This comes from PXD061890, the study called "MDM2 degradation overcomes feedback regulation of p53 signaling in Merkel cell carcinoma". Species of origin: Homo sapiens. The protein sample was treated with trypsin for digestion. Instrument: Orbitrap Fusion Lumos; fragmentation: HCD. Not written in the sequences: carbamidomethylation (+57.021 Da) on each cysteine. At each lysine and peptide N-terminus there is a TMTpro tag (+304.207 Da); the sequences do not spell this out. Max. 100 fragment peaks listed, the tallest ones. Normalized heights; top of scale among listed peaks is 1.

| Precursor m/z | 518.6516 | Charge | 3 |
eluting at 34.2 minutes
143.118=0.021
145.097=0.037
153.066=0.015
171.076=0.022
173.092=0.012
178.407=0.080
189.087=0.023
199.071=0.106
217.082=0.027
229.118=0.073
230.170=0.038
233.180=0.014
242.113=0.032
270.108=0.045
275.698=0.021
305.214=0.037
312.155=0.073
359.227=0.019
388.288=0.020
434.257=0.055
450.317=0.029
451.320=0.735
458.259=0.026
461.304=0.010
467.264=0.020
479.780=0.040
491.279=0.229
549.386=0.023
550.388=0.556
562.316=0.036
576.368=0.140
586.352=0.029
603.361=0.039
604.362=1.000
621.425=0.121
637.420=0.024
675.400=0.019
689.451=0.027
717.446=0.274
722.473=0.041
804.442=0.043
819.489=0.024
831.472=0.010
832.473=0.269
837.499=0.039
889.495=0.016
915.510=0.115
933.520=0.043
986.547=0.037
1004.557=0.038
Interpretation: EGLIDTAVK (99%)
Mods: only the fixed ones
Elemental formula: C57[13C]14H122N12[15N]4O21
Calculated mass: 1552.9322 Da
Mass error: +0.5 ppm
Backbone bonds with an ion: 8 of 8
Protein match: DNA-directed RNA polymerase II subunit RPB1 (POLR2A, P24928)
Organism: Homo sapiens
Measured neutral mass: 1552.933 Da
Assignments: 604.362 is b3, 451.320 is y1, 550.388 is y2, 717.446 is b4, 832.473 is b5, 491.279 is b2, 576.368 is a3, 621.425 is y3, 915.510 is b6-18, 199.071 is DT-18 internal, 229.118 is ID internal, 434.257 is b1, 933.520 is b6, 722.473 is y4, 837.499 is y5, 1004.557 is b7, 145.097 is TA-28 internal, 986.547 is b7-18, 305.214 is tag ion, 586.352 is b3-18, 217.082 is DT internal, 689.451 is a4, 819.489 is y5-18, 189.087 is DT-28 internal, 275.698 is y2(2+), 173.092 is TA internal